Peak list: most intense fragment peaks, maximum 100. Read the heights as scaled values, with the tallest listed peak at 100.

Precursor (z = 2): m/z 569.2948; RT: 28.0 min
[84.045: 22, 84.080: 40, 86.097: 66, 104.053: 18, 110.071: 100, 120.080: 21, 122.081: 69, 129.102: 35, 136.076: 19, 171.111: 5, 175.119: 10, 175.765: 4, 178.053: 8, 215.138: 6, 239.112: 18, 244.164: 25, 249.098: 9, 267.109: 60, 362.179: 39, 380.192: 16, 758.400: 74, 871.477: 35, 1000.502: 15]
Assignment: HEIPTAQWR 0.99
PTMs: none
Calculated mass: 1136.5727 Da
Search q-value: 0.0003
From protein: Trifunctional purine biosynthetic protein adenosine-3 (Gart, Q64737)
Residues whose order the peaks leave open: H1-E2, P4-W8
Peak identities: 84.045 (immonium E-H2O), 86.097 (immonium L/I), 110.071 (immonium H), 175.119 (y1), 239.112 (a2), 249.098 (b2-H2O), 267.109 (b2), 362.179 (b3-H2O), 380.192 (b3), 758.400 (y6), 871.477 (y7)

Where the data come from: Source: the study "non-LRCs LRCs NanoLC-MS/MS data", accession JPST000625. The sample is from Mus musculus. Proteome comparison of slowly dividing versus rapidly dividing embryonic neural progenitor cells from mouse lateral ganglionic eminence. H2B-GFP label retention after a single doxycycline pulse at E9.5 was used to sort CD133+CD24– progenitors at E17.5 into GFP++ (slowly dividing), GFP+ and GFP– (rapidly dividing) fractions. Sample conditions: material: neural progenitor cells (CD133+CD24–), lateral ganglionic eminence; genotype: Tet-on H2B-GFP transgenic; treatment: doxycycline pulse at E9.5; time: embryonic day 17.5. The peptides result from digestion with trypsin. Instrument | Q Exactive.